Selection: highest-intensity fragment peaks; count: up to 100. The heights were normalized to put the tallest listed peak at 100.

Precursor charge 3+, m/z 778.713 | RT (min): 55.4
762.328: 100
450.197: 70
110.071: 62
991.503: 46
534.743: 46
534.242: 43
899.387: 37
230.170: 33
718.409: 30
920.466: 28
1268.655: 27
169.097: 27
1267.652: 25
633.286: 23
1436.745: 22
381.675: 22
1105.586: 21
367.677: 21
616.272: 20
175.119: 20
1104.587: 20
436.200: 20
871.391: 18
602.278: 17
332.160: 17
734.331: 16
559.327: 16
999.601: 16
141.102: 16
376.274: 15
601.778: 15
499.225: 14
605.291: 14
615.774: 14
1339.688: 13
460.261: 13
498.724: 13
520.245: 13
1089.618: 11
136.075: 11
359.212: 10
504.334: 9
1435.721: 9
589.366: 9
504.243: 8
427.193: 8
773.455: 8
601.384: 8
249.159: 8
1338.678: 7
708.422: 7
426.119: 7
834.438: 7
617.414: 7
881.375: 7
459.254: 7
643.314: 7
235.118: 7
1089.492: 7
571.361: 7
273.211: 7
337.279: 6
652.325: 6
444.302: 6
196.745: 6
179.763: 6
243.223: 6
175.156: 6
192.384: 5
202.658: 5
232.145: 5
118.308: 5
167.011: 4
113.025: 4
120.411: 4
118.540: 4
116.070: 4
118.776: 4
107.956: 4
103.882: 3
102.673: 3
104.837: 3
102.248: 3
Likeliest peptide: [TMT6plex]-C[Carbamidomethyl]NEEHPAYLASDEITTVR
Confidence: secure, 99%
Mods: a TMT 6/10/11-plex tag on the N-terminus and carbamidomethylation on C1; Calculated mass: 2333.1161 Da; Bond coverage: 12 of 17; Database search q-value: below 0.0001; Organism: Felis catus; Neutral mass: 2333.117 Da; Stretches of unproven order: C1-N2, S11-D12, I14-V17
Peak labels:
y1	175.119
y5	589.366
y6	718.409
y8	920.466
y9	991.503
y10	1104.587
y11	1267.652
y12	1338.678
b2	504.243
b3	633.286
b4	762.328
b5	899.387
b5++	450.197
b6++	498.724
b7++	534.242
b8++	615.774
y4-NH3	459.254
y5-H2O	571.361
b5-H2O	881.375
a3	605.291
a4	734.331
a5	871.391
internal PA-CO	141.102
internal PA	169.097
internal HP	235.118
internal PAY	332.160
H immonium	110.071
Y immonium	136.075
intact tag	230.170
b6++ M+1	499.225
b7++ M+1	534.743
b8++ M+1	616.272
y10 M+1	1105.586
y11 M+1	1268.655

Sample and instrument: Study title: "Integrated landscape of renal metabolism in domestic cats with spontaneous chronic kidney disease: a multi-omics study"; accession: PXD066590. The origin of the sample is Felis catus. The enzyme used for digestion was trypsin. Spectrometer: Orbitrap Fusion Lumos.